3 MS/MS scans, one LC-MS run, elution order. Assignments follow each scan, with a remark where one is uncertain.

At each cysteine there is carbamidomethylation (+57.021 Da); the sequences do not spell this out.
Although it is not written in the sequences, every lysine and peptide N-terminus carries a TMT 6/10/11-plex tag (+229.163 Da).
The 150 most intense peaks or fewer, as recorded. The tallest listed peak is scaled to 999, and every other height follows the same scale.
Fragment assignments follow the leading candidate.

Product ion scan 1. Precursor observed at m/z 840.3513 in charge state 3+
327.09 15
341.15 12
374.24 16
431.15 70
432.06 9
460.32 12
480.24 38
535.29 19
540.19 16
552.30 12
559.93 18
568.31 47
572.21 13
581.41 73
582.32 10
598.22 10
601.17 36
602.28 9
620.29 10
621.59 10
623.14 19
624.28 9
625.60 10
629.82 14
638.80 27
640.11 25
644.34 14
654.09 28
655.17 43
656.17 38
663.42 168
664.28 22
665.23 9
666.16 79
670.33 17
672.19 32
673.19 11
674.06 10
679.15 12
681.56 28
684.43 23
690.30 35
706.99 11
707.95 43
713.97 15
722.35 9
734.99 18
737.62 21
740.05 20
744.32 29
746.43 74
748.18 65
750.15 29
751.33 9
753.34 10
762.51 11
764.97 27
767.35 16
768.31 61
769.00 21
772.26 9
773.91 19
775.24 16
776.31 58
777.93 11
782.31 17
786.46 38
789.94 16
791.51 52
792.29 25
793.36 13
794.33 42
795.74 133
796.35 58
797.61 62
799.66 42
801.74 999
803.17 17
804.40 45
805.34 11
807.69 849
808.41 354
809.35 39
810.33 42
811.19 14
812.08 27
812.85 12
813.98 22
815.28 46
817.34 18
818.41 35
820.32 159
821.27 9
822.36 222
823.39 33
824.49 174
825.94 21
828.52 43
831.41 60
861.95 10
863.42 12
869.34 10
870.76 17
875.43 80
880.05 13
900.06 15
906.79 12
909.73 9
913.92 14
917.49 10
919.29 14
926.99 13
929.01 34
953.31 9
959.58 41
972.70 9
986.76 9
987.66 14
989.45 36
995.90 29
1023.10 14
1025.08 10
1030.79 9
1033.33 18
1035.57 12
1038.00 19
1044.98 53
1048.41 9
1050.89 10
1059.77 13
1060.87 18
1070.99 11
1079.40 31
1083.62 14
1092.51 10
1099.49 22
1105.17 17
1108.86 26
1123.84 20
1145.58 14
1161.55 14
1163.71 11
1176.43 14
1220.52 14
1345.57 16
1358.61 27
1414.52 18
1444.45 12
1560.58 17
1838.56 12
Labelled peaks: 431.15 [y4]; 432.06 [y4 13C]; 480.24 [y8^2]; 568.31 [y5]; 638.80 [y11^2]; 663.42 [b4 or y6-18]; 681.56 [y6]; 796.35 [y7]; 807.69 [prec-98^3]; 822.36 [y14^2]; 831.41 [y15-98^2]; 875.43 [b6]; 929.01 [y16^2]; 959.58 [y8]; 989.45 [b7]; 995.90 [b16-98^2]; 1044.98 [b16^2]; 1108.86 [b18^2]; 1358.61 [b10]
Top hit: SSMQPDNSS(ph)DSDYDLHGAQR
Estimated probability: 55%
Other contenders: SSMQPDNS(ph)SDSDYDLHGAQR (45%)
The peaks do not settle the modification site.
Protein's organism: Homo sapiens

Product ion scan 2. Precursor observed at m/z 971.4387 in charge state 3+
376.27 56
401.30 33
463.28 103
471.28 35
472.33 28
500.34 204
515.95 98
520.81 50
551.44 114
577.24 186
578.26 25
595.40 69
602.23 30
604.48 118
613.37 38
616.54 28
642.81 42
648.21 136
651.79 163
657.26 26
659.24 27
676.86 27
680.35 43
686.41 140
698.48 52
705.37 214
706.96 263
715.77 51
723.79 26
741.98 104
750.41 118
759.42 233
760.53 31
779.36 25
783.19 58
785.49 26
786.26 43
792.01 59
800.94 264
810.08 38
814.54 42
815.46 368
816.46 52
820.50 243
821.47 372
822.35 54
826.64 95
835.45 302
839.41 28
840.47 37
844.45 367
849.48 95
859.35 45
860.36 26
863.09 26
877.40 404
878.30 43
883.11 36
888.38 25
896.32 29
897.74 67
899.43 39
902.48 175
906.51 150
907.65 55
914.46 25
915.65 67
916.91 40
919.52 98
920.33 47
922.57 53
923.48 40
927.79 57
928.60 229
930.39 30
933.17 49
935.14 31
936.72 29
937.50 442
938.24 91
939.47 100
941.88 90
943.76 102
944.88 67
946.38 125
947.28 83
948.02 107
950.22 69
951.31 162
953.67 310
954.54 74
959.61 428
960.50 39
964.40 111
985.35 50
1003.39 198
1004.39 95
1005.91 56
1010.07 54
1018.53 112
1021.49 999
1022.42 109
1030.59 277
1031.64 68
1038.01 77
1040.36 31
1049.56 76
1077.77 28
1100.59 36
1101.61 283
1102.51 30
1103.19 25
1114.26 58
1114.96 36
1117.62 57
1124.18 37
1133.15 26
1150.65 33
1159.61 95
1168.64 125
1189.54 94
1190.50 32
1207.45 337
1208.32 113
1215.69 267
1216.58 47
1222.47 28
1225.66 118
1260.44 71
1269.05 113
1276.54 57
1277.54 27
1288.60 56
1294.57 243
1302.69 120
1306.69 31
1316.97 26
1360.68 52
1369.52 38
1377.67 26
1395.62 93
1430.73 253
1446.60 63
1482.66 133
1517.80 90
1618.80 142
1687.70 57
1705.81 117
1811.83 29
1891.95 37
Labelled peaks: 376.27 [y4]; 401.30 [b3]; 463.28 [y5]; 500.34 [b4]; 515.95 [b9^2]; 551.44 [b10^2]; 577.24 [y6]; 578.26 [y6 13C]; 604.48 [y13^2]; 648.21 [y7 or y14^2]; 686.41 [b5]; 698.48 [y15^2]; 705.37 [y8]; 741.98 [y16^2]; 750.41 [b14-18^2]; 759.42 [b14^2]; 800.94 [b15-18^2]; 815.46 [b6]; 816.46 [b6 13C]; 820.50 [y9]; 844.45 [b16-18^2]; 849.48 [y18^2]; 877.40 [y10]; 878.30 [y10 13C]; 902.48 [b7]; 906.51 [y19^2]; 937.50 [b17-18^2]; 941.88 [y20^2]; 946.38 [b17^2 or y11-18]; 959.61 [b8]; 960.50 [b8 13C]; 964.40 [y11]; 1003.39 [y12-18]; 1018.53 [b19^2]; 1021.49 [y12]; 1022.42 [y12 13C]; 1030.59 [b9]; 1031.64 [b9 13C]; 1049.56 [y23^2]; 1101.61 [b10]; 1102.51 [b10 13C]; 1159.61 [b23-18^2]; 1168.64 [b23^2]; 1189.54 [y13-18]; 1207.45 [y13 or y25^2]; 1215.69 [b11]; 1225.66 [b24^2]; 1269.05 [b25^2]; 1294.57 [y14]; 1302.69 [b12]; 1395.62 [y15]; 1430.73 [b13]; 1482.66 [y16]; 1517.80 [b14]; 1618.80 [b15]; 1705.81 [b16]; 1811.83 [y19]; 1891.95 [b17]
Top hit: GGGVWESGAANSQSTSWGSGN(deam)GANSGGSR
Estimated probability: 98%
Theoretical neutral mass: 2911.2920 Da | Explained intensity: 63% | Bond coverage: 22 of 28 | Protein's organism: Homo sapiens

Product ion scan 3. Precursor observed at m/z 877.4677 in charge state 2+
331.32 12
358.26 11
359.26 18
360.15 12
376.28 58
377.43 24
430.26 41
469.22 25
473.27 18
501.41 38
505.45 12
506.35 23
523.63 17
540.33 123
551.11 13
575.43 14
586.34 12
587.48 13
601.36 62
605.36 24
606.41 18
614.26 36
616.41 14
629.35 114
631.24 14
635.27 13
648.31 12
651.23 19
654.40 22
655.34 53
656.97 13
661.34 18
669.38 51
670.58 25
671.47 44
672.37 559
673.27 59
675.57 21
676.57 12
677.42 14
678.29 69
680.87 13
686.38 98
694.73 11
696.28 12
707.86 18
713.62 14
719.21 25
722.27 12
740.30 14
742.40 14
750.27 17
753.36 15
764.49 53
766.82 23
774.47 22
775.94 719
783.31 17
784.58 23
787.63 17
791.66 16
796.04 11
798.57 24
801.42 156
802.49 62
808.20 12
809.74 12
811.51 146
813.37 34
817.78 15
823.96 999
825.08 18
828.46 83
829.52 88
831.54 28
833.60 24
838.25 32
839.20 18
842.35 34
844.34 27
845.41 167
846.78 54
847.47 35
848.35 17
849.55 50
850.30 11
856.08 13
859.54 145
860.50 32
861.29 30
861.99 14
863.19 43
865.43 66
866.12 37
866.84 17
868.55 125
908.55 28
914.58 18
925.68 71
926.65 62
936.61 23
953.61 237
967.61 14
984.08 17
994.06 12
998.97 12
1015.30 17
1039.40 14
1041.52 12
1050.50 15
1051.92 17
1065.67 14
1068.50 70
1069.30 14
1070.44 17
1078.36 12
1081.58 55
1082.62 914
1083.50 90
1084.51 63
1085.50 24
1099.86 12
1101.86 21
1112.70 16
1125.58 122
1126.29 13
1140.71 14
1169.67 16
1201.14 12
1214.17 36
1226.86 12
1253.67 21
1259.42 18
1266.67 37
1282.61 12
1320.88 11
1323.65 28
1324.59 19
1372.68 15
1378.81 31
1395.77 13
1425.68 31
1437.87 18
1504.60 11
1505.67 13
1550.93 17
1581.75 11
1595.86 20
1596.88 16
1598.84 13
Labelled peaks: 430.26 [b2]; 501.41 [b3]; 601.36 [a4]; 629.35 [b4]; 654.40 [y7-18]; 655.34 [y7-17]; 669.38 [b5-17]; 670.58 [b5-17 13C]; 672.37 [y7]; 673.27 [y7 13C]; 686.38 [b5]; 801.42 [y8]; 802.49 [y8 13C]; 868.55 [prec-18^2]; 936.61 [b8-17]; 953.61 [b8]; 1068.50 [y11]; 1082.62 [b9]; 1083.50 [b9 13C]; 1125.58 [y12]; 1253.67 [y13]; 1266.67 [b11]; 1323.65 [b12]; 1324.59 [b12 13C]; 1425.68 [y15]
Top hit: VTAQGPGLEPSGNIAN
Estimated probability: 99%
Theoretical neutral mass: 1752.9209 Da | Explained intensity: 38% | Bond coverage: 9 of 15 | Protein's organism: Homo sapiens | Cleavage: one end was not made by the enzyme

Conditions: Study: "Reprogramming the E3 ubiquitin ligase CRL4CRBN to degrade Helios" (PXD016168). Sampled organism(s): Homo sapiens. The digestion used trypsin. Fragmentation: CID; instrument: Orbitrap Fusion Lumos. The fragment scans are low resolution (about ±0.5 m/z).